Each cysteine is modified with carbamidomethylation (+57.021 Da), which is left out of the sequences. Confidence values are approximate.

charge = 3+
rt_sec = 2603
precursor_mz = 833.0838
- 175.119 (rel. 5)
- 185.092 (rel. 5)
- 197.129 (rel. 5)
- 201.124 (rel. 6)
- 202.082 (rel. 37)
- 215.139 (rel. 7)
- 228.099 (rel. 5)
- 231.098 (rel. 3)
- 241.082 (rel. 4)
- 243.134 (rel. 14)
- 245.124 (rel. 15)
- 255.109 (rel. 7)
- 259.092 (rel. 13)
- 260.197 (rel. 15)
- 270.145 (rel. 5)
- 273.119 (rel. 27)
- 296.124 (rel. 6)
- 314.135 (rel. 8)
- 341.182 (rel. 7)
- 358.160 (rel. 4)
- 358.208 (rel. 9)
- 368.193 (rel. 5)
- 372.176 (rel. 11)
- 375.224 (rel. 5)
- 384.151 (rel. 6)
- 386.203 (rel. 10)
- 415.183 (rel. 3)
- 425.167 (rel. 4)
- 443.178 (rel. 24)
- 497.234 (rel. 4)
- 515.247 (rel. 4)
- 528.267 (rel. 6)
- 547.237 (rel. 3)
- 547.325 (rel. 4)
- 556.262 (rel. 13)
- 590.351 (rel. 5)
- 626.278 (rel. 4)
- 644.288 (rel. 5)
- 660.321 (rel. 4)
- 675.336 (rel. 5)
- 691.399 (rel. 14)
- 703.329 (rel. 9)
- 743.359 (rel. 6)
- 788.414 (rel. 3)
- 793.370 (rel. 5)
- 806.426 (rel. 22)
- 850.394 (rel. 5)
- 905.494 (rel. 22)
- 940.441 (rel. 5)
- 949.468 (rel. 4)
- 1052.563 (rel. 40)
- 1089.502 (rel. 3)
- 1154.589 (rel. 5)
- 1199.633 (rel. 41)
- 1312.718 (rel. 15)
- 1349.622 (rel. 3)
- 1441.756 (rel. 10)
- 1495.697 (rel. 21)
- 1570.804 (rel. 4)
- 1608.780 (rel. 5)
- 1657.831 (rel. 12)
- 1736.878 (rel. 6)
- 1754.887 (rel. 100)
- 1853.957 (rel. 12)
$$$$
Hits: {"SGGALEEVPSEELFFVDTSKDIK": "very strong, 99%"}
Mods: none
Elemental formula: C111H173N25O40
Precursor error: +1.0 ppm
Intensity explained: 83%
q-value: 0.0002
Protein match: Ribosome biogenesis protein NOP53 (LOC112275309, A9RJ43)
Position in protein: 39-61
Peak labels:
internal PS 185.092
internal VP 197.129
b3 202.082
internal LE-CO 215.139
internal EE-CO 231.098
internal EE-H2O 241.082
internal LE 243.134
a4 245.124
b4-H2O 255.109
internal EE 259.092
y2 260.197
b4 273.119
internal PSE-H2O 296.124
internal PSE 314.135
internal EEV 358.160
a5 358.208
b5-H2O 368.193
internal LEE 372.176
y3 375.224
b5 386.203
internal PSEE 443.178
b6-H2O 497.234
b6 515.247
internal PSEEL 556.262
y5 590.351
b7-H2O 626.278
b7 644.288
y6 691.399
internal PSEELF 703.329
b8 743.359
y7-H2O 788.414
y7 806.426
y8 905.494
y9 1052.563
y10 1199.633
y11 1312.718
y12 1441.756
y13 1570.804
y14 1657.831
y15-H2O 1736.878
y15 1754.887
y16 1853.957

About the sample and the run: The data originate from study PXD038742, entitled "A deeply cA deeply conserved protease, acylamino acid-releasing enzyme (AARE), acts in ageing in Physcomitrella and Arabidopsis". Protonema extracts; anti-GFP (GFP-Trap) immunoprecipitation of Citrine-tagged AARE; SDS-PAGE band excision or on-bead trypsin digestion, C18 StageTips; nanoLC-MS/MS on Orbitrap Q Exactive Plus; Mascot and MaxQuant label-free quantification. Experimental condition: organism: Physcomitrella patens. Enzymatic digestion was performed using trypsin.